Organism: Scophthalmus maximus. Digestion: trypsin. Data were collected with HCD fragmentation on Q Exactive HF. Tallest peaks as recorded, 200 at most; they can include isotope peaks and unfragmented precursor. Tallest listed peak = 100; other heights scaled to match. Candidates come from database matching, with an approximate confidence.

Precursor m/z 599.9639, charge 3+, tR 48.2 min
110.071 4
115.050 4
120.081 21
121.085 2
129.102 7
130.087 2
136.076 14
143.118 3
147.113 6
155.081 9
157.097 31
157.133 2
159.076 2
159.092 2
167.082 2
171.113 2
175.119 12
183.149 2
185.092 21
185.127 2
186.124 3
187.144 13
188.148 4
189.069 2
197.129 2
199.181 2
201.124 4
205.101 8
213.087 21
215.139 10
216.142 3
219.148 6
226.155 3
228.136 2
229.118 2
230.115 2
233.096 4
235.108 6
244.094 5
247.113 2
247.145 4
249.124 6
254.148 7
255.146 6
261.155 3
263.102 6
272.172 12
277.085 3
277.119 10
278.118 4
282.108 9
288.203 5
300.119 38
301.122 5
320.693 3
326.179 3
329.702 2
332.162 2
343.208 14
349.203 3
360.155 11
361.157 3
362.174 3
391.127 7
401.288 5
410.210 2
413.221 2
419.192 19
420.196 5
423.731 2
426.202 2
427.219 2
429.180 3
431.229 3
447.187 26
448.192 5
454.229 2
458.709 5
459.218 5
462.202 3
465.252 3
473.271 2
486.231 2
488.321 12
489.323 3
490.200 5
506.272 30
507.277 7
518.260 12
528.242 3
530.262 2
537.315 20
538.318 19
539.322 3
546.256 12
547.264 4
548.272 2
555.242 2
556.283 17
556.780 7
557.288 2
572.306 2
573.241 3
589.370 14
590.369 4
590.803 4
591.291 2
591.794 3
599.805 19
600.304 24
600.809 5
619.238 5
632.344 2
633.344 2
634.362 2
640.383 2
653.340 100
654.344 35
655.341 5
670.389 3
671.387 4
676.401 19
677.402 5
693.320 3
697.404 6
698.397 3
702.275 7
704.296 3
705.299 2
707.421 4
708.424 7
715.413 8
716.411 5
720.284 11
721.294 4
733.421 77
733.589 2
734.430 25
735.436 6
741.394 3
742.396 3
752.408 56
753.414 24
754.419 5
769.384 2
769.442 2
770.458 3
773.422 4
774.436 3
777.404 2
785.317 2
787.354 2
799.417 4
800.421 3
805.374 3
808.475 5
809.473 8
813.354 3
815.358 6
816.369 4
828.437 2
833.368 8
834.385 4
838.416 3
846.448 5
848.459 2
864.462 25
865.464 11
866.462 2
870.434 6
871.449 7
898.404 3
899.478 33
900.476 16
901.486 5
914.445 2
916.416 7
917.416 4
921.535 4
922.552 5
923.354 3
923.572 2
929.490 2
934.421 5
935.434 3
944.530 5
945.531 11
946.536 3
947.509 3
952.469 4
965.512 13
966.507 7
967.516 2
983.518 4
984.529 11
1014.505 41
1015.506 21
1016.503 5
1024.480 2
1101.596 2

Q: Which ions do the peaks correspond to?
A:
y7: 733.421
y8: 864.462
y7 isotope: 734.430
y6: 676.401
y5: 589.370
y9: 965.512
y1: 175.119
y4: 488.321
y8 isotope: 865.464
b7: 720.284
y7-H2O: 715.413
b8: 833.368
b7-H2O: 702.275
b9-H2O: 916.416
b4: 391.127
b8-H2O: 815.358
y7 2nd isotope: 735.436
y8-H2O: 846.448
y3: 401.288
y6 isotope: 677.402
b6: 619.238
b5: 490.200
b9: 934.421
y7-H2O isotope: 716.411
b3: 244.094
y2: 288.203
b9-H2O isotope: 917.416
b2: 115.050
b8-H2O isotope: 816.369
y5 isotope: 590.369
a5: 462.202
y9-H2O: 947.509
a8: 805.374
y4 isotope: 489.323
b5-CH4SO: 426.202
b6-CH4SO: 555.242
y14-NH3++: 769.384
y6-H2O++: 329.702
y8-H2O++: 423.731
y8 2nd isotope: 866.462

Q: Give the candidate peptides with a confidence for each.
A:
* GGEM[+15.9949]VETLTMGSTSLIR, near certain
Probably mixed in: SPDFVFYAPR, 2+, precursor 599.80. Ions: b2 185.092, y2 272.172, b3 300.119, y3 343.208, b4 447.187, y4 506.272, b5 546.256, y5 653.340, y6 752.408, y7 899.478, y8 1014.505, b9 1024.480